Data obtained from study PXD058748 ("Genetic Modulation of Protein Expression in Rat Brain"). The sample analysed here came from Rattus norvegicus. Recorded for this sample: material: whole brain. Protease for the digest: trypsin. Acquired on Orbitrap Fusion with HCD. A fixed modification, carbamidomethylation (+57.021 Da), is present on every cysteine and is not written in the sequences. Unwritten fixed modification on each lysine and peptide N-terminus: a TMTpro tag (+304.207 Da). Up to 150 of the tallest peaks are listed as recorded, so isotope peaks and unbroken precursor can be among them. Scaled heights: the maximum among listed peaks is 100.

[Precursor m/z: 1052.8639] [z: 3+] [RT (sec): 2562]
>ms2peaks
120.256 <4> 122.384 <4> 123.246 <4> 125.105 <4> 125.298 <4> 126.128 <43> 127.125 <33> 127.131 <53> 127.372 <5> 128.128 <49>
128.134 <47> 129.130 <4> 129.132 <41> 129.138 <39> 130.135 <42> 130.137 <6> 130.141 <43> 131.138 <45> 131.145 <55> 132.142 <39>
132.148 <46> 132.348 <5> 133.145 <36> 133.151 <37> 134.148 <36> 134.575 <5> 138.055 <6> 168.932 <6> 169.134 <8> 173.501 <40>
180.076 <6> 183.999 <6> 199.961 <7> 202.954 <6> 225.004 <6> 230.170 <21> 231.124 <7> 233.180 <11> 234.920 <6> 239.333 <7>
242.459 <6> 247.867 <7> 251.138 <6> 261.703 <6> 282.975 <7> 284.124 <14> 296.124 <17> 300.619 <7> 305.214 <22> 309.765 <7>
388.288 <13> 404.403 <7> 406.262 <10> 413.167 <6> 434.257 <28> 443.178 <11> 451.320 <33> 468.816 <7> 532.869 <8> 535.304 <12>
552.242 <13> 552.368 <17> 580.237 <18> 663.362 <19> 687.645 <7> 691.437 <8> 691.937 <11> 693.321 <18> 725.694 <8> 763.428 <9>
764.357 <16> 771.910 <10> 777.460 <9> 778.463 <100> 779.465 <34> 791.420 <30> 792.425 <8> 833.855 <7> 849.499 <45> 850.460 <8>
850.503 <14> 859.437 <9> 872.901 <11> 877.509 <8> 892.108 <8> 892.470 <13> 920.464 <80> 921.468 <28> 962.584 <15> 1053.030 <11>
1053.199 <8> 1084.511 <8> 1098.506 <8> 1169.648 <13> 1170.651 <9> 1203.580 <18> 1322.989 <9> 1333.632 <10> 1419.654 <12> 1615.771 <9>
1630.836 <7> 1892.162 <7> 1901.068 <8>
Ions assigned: y1 +K at 451.320, y2 +T at 552.368, y4 +PE at 778.463, y5 +A at 849.499, y6 +L at 962.584, b1 +E at 434.257, b2 +T at 535.304, b3 +Q at 663.362, b4 +Q at 791.420, b5 +E at 920.464, b8 +PGE at 1203.580, b10 +ES at 1419.654, b12 +PV at 1615.771, a1 at 406.262, a4 at 763.428, a5 at 892.470, internal-EPG at 284.124, internal-EPGE at 413.167, internal-EESP at 443.178, internal-PSEEH at 580.237, internal-PSEEHL at 693.321, cleaved tag at 305.214, reporter at 126.128, reporter at 127.125, reporter at 127.131, reporter at 128.128, reporter at 128.134, reporter at 129.130, reporter at 129.132, reporter at 129.138, reporter at 130.135, reporter at 130.137, reporter at 130.141, reporter at 131.138, reporter at 131.145, reporter at 132.142, reporter at 132.148, reporter at 133.145, reporter at 133.151, reporter at 134.148, y4 iso1 at 779.465, b4 iso1 at 792.425, y5 iso1 at 850.503, b5 iso1 at 921.468
Putative peptide: ETQQEPGEESPVPSEEHLAPETK
Assignment confidence: 99%
PTMs: only the fixed ones
Formula: C123[13C]14H216N30[15N]4O50
Error: -1.8 ppm
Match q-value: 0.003
Protein: Transforming, acidic coiled-coil containing protein 2 (Tacc2, A0A0G2K598)
Position in protein: 2051-2073
Protein's organism: Rattus norvegicus
Observed mass: 3155.570 Da
Order not shown by the fragments: P6-E8, E9-S10, P11-V12, P13-H17, P20-E21